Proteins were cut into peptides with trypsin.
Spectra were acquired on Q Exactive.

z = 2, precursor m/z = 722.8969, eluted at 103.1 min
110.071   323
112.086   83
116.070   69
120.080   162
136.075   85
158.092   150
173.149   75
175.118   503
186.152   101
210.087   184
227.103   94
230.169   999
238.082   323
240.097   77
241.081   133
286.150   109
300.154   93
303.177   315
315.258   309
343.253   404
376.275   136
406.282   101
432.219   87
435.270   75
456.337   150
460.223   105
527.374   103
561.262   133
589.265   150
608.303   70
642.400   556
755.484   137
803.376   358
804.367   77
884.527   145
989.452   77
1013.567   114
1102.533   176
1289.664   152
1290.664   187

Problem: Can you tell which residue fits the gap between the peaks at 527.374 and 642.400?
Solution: The observed gap, 115.026, agrees with the residue mass of aspartate (D), 115.027.

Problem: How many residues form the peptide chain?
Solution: It has 10 residues.

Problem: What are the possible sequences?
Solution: (tmt)-IIADLEEEQR (very strong)

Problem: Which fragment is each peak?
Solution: 112.086 = imm R-NH3; 158.092 = y1-NH3; 175.118 = y1; 230.169 = intact tag; 286.150 = y2-NH3; 300.154 = IAD internal; 303.177 = y2; 315.258 = a1; 343.253 = b1; 432.219 = y3; 456.337 = b2; 527.374 = b3; 561.262 = y4; 642.400 = b4; 755.484 = b5; 884.527 = b6; 989.452 = y8; 1013.567 = b7; 1102.533 = y9